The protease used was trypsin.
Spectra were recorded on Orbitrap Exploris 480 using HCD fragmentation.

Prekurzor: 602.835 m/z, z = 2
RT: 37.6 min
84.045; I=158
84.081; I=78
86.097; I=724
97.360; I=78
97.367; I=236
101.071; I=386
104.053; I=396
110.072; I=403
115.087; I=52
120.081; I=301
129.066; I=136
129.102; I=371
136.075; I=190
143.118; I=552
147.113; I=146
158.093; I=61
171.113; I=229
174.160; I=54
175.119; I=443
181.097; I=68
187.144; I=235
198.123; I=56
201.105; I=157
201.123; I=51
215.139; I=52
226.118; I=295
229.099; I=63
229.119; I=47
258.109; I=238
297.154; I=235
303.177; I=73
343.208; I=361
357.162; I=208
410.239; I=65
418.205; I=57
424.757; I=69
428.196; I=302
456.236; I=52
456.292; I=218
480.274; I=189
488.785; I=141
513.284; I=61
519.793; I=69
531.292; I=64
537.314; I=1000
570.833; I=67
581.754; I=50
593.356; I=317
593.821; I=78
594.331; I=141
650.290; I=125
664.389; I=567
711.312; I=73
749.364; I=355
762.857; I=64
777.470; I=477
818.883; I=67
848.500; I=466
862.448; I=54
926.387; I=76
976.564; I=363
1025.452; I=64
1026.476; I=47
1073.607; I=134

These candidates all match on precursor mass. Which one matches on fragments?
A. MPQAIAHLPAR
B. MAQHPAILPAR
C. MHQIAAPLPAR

A, that is, MPQAIAHLPAR. Matched b and y ions stand at 17 for A, 7 for B and 7 for C.

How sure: very strong
Interpreted peaks:
imm. Q-NH3 84.05
imm. L/I 86.10
imm. Q 101.07
imm. M 104.05
imm. H 110.07
y1-NH3 158.09
y1 175.12
int. PQ-CO 198.12
a2 201.11
int. PQ 226.12
b2 229.10
int. PQA 297.15
y3 343.21
b3 357.16
int. PQAI 410.24
y8²⁺ 424.76
b4 428.20
y4 456.29
y9-NH3²⁺ 480.27
y9²⁺ 488.79
y10²⁺ 537.31
y5 593.36
p-H2O²⁺ 593.82
y6 664.39
b7 749.36
y7 777.47
y8 848.50
b8 862.45
y9 976.56
y10 1073.61